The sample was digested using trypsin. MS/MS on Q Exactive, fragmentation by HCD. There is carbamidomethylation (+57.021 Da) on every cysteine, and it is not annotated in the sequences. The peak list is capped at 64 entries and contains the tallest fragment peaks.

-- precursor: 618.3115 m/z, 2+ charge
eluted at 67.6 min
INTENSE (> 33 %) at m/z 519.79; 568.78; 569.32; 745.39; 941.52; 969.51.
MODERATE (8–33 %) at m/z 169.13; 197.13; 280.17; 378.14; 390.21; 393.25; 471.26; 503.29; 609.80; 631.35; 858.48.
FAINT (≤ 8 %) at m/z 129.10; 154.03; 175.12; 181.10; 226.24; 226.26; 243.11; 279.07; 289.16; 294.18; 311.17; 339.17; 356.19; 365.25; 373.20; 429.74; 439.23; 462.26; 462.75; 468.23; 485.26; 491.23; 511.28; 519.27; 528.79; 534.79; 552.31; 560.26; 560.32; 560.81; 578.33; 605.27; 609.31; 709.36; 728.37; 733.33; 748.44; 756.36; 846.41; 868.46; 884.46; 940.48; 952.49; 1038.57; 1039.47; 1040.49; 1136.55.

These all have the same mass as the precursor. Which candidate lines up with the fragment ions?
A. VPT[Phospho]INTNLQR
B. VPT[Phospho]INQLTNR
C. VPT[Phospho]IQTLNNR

(B)
The counts of b and y ions that match are 13 for A, 17 for B and 12 for C.

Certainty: near certain, 99%
Explained peaks:
169.13 a2
175.12 y1
197.13 b2
243.11 internal NQ
279.07 internal PT[Phospho]
280.17 b3-H3PO4
289.16 y2
356.19 internal INQ
373.20 y6^2
378.14 b3
390.21 y3
393.25 b4-H3PO4
429.74 y7^2
471.26 y8-H3PO4^2
491.23 b4
503.29 y4
519.79 y9-H3PO4^2
560.26 y9-NH3^2
568.78 y9^2
569.32 prec-H3PO4^2
605.27 b5
609.31 prec-H2O^2
609.80 prec-NH3^2
631.35 y5
728.37 y6-NH3
733.33 b6
745.39 y6
748.44 b7-H3PO4
846.41 b7
858.48 y7
941.52 y8-H3PO4
1038.57 y9-H3PO4
1136.55 y9